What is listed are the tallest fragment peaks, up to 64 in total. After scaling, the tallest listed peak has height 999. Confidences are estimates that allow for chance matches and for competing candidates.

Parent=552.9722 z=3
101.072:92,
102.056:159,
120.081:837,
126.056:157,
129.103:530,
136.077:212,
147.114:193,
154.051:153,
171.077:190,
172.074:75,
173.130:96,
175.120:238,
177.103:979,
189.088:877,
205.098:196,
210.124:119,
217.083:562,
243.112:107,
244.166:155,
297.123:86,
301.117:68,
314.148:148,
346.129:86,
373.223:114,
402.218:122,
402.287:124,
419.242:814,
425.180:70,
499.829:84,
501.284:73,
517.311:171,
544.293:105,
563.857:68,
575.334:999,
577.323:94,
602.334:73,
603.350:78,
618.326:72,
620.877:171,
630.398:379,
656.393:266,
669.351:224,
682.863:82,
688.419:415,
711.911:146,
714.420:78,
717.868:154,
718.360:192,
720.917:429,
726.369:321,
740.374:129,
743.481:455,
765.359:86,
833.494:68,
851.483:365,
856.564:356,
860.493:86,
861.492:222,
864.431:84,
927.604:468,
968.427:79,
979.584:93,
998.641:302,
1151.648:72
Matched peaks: 101.072 is imm. Q, 102.056 is imm. E, 129.103 is y1-H2O, 147.114 is y1, 189.088 is a2, 217.083 is b2, 314.148 is int. ANQ, 346.129 is b3, 402.287 is y3, 499.829 is y9++, 517.311 is y4, 563.857 is y10++, 620.877 is y11++, 630.398 is y5, 656.393 is y12++, 711.911 is y13-H2O++, 720.917 is y13++, 743.481 is y6, 856.564 is y7, 927.604 is y8, 998.641 is y9
Top candidate: SEEANQAALLLDRVK
ID confidence: 99%
Also possible: n/a
Modifications: none; Theoretical neutral mass: 1655.8842 Da; Bond coverage: 12 of 14; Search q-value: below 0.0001; Source protein: 5-dehydro-4-deoxy-D-glucuronate isomerase (DEACI_0482, A0A8S0WA91); Position in protein: 293-307; Measured neutral mass: 1655.895 Da

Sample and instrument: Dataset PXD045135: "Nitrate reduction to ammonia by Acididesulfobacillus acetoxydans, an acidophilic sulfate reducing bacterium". Taxonomy: Acididesulfobacillus acetoxydans. Sample conditions: strain: DSM 29876; material: cells; medium: anoxic basal medium with glycerol and yeast extract; time: mid-exponential phase; treatment: nitrate as electron acceptor (20 mM nitrate). The sample was digested using trypsin. MS2 spectra: HCD, acquired on Orbitrap Exploris 480.